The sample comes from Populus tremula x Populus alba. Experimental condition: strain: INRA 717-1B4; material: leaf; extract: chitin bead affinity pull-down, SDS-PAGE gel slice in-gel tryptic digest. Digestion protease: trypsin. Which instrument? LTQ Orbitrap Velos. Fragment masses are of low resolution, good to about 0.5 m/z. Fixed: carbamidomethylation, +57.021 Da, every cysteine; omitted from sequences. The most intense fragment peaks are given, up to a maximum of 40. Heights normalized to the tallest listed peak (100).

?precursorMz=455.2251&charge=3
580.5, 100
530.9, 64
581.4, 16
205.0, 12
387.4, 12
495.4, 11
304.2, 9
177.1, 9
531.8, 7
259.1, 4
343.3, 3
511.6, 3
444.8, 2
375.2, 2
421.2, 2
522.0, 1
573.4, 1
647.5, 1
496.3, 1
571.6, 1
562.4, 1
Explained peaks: 343.3 (y3 +PAR), 495.4 (y9 2+), 530.9 (y10 2+ +A), 580.5 (y11 2+ +V), 205.0 (b2 +GF), 304.2 (b3 +V), 375.2 (b4 +A), 511.6 (b10 2+), 444.8 (b9-H2O 2+), 177.1 (a2), 387.4 (b8-H2O 2+ or y11 3+)
Peptide call: GFVASNSKDDPAR
Estimated confidence: high, 90%
Alternatives: n/a
Molecular formula: C57H90N18O21
Matched intensity: 86%
Observed mass: 1362.653 Da